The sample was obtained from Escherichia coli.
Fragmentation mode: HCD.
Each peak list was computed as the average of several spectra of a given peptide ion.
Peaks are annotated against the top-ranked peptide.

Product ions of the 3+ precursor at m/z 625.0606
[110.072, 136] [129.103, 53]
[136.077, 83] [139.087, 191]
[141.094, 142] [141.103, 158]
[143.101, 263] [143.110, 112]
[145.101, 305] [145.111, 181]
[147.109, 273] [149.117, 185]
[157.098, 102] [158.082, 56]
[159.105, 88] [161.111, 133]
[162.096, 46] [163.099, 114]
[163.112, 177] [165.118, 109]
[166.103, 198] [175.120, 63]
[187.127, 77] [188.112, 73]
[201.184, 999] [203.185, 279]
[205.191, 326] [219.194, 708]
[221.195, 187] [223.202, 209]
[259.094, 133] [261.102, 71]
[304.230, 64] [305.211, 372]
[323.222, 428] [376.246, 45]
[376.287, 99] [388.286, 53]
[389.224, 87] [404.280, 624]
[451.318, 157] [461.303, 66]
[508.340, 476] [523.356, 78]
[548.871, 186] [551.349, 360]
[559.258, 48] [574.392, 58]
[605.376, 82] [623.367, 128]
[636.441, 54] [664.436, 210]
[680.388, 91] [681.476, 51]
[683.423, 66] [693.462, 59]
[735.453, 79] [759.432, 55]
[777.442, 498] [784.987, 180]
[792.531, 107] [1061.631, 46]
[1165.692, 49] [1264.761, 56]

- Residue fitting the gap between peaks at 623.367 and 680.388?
  The gap comes to 57.021. The residue that fits is glycine (G), residue mass 57.021.

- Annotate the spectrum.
  451.318 y1 +K(+304.21) | 508.340 y2 +G | 623.367 y3 +N(+0.98) | 680.388 y4 +G | 777.442 y5 +P | 389.224 y5²⁺ | 605.376 y6²⁺ +K(+304.21) | 735.453 y8²⁺ +FI | 404.280 b1 +(+304.21)-V | 551.349 b2 +F | 664.436 b3 +I | 548.871 b4²⁺ +K(+304.21) | 683.423 b7²⁺ +PGN(+0.98) | 376.287 a1 | 523.356 a2 | 636.441 a3 | 693.462 internal FIK(+304.21) | 305.211 cleaved tag

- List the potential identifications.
  * (+304.21)-VFIK(+304.21)PGN(+0.98)GK(+304.21) (very strong)